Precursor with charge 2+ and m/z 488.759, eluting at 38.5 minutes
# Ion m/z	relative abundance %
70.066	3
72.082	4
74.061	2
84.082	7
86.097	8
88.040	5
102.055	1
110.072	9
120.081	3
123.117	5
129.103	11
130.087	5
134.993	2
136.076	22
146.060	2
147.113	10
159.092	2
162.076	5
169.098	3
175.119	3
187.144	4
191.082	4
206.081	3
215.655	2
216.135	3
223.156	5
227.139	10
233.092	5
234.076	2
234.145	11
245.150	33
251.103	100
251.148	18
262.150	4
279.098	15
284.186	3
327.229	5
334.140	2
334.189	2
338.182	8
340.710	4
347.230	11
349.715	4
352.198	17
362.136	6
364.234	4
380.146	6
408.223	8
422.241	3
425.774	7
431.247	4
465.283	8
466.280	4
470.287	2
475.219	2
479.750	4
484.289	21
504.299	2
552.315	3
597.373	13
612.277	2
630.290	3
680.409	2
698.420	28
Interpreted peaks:
ion	m/z
immonium T	74.061
immonium K-NH3	84.082
immonium L/I	86.097
a1	88.040
immonium H	110.072
y1-H2O	129.103
y1-NH3	130.087
immonium Y	136.076
y1	147.113
y2-H2O	216.135
y2	234.145
a2	251.103
b2	279.098
int(TIH-H2O)	334.189
int(HLS)	338.182
y6-H2O++	340.710
y3	347.230
y6++	349.715
int(TIH)	352.198
b3-H2O	362.136
int(IHL)	364.234
b3	380.146
y7-H2O++	422.241
y7++	431.247
int(TIHL)	465.283
y4-H2O	466.280
b4-H2O	475.219
prec-H2O++	479.750
y4	484.289
y5	597.373
b5-H2O	612.277
b5	630.290
y6-H2O	680.409
y6	698.420
Ranking:
#1 DYTIHLSK (confidence 0.99)
Modified residues: none
Molecular formula: C44H69N11O14
Calculated mass: 975.5025 Da
Explained intensity: 70%
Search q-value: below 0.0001
Source protein: 60S ribosomal protein L31 (Esi_0141_0063, D8LF70)
Protein positions: 14-21
Organism: Ectocarpus siliculosus
Neutral mass: 975.503 Da

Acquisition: The sample derives from Ectocarpus siliculosus. Experimental condition: strain: Ec32; material: histones from isolated nuclei; extract: acid-extracted histones, SDS-PAGE gel band, protease digest. Protein digestion was performed with trypsin. Precursors were fragmented using HCD; instrument: Q Exactive HF-X.